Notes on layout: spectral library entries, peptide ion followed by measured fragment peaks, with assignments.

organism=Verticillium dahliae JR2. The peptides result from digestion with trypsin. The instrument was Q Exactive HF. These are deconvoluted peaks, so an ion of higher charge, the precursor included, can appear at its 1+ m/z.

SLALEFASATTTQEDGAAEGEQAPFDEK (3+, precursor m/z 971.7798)
201.090 4
201.123 14 b(2)
230.114 4 TQ internal
258.109 6 QE internal
258.141 7
272.160 23 b(3)
276.156 10 y(2)
314.172 4 ALE internal
315.130 5 GEQ internal
360.156 10 PFD internal
367.234 4 b(4)-18
385.245 6 b(4)
391.182 9 y(3)
401.204 3
489.198 8 PFDE internal
496.277 9 b(5)-18
514.289 10 b(5)
538.250 4 y(4)
617.295 6 y(5)-18
619.309 4
635.304 100 y(5)
643.342 4 b(6)-18
661.349 4 b(6)
688.332 5 y(6)-18
706.342 34 y(6)
732.399 6 b(7)
801.414 5 b(8)-18
817.377 8 y(7)-17
834.399 8 y(7)
874.371 4
963.446 7 y(8)
1020.464 47 y(9)
1131.506 4 y(10)-18
1149.507 21 y(10)
1220.546 26 y(11)
1348.612 5 y(13)
1463.638 5 y(14)
1464.618 4
1592.667 6 y(15)
1941.928 12
Estimated probability: 99%

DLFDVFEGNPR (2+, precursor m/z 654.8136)
120.081 48 imm. F
129.102 2
133.086 5
136.076 2
147.113 2
173.129 2
175.119 5 y(1)
183.113 2
187.108 2 DV-28 internal
201.124 98 a(2)
215.103 2 DV internal
217.098 2
219.150 2
224.298 2
229.118 58 b(2)
233.167 1
235.107 6 FD-28 internal
255.146 9 y(2)-17
263.103 23 FD internal
272.172 18 y(2)
277.120 2 FE internal
283.167 2
330.129 4
331.166 4
344.146 2
358.175 2 b(3)-18
362.171 7 FDV internal
376.186 11 b(3)
386.213 4 y(3)
430.233 2
443.237 35 y(4)
473.203 2 b(4)-18
491.213 21 b(4)
562.285 2 a(5)
572.280 33 y(5)
590.283 2 b(5)
719.347 100 y(6)
818.416 39 y(7)
933.443 58 y(8)
1080.511 28 y(9)
Estimated probability: 99%

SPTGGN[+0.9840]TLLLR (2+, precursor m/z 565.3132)
84.045 15
84.081 27
86.097 96 imm. L/I
110.072 16
120.081 18
129.102 87
136.076 31
143.118 11
147.113 6
157.097 84 a(2)
157.133 5
159.077 6 TG internal
171.113 21 PT-28 internal
173.129 30
175.120 36 y(1)
185.092 59 b(2)
185.165 22
197.129 11 TL-18 internal
199.107 20 PT internal
199.180 11
201.124 14
213.160 9
215.139 6 TL internal
224.103 13
226.119 10
246.127 13
268.129 6 b(3)-18
286.140 12 b(3)
288.204 17 y(2)
317.127 6
329.193 6
514.372 15 y(4)
615.420 60 y(5)
639.355 10
730.448 21 y(6)
787.466 31 y(7)
794.409 6
844.491 100 y(8)
945.535 89 y(9)
1042.589 19 y(10)
Estimated probability: 99%